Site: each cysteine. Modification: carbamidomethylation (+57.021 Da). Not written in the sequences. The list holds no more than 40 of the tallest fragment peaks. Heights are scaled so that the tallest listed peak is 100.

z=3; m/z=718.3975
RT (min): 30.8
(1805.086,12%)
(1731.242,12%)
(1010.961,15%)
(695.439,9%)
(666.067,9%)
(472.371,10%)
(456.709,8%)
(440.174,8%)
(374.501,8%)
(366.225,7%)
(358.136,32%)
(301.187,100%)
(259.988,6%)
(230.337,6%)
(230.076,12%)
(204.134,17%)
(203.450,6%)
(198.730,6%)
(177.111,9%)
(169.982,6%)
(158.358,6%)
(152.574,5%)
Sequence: DNQVLFQFLHLGVDLIPGK (low, 60%)
Precursor neutral mass: 2152.171 Da
Annotated peaks: y3 301.19, b3 358.14, y2 204.13, b2 230.08, b4-NH3 440.17

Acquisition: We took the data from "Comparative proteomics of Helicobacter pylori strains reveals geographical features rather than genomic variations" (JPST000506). Experimental condition: organism: Helicobacter pylori. Digestion of the proteins employed trypsin.